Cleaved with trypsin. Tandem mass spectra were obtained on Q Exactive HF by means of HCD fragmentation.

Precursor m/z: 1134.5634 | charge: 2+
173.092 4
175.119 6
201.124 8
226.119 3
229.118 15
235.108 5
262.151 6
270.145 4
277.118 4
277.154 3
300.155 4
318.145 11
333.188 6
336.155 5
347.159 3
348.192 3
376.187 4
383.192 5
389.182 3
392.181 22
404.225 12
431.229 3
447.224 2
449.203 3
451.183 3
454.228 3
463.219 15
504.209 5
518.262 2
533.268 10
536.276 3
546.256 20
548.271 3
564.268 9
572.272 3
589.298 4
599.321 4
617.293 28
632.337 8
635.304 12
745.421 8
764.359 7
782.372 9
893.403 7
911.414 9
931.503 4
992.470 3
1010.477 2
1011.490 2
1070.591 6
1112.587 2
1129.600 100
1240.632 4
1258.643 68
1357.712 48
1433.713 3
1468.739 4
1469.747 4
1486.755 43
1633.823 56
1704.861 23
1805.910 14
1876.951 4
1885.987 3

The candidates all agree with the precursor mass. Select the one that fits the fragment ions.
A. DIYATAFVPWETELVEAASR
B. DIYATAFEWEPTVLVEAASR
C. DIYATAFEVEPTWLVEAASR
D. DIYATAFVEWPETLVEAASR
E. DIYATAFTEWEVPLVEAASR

Best fit: C
Looking at matched b and y ions, we get 18 for A, 20 for B, 24 for C, 20 for D and 19 for E.

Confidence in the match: high
Labelled peaks:
175.119,y1
262.151,y2
333.188,y3
404.225,y4
533.268,y5
632.337,y6
745.421,y7
931.503,y8
1129.600,y10
1258.643,y11
1357.712,y12
1486.755,y13
1633.823,y14
1704.861,y15
1805.910,y16
1876.951,y17
229.118,b2
392.181,b3
463.219,b4
564.268,b5
635.304,b6
782.372,b7
911.414,b8
1010.477,b9
1240.632,y11-H2O
1468.739,y13-H2O
546.256,b5-H2O
617.293,b6-H2O
764.359,b7-H2O
893.403,b8-H2O
992.470,b9-H2O
201.124,a2
536.276,a5
173.092,internal-AT
235.108,internal-YA
277.118,internal-FE
277.154,internal-IY
300.155,internal-VEA
318.145,internal-YAT-H2O
336.155,internal-YAT
348.192,internal-IYA
376.187,internal-FEV
447.224,internal-AFEV
449.203,internal-TAFE
1011.490,b9 isotope
1469.747,y13-H2O isotope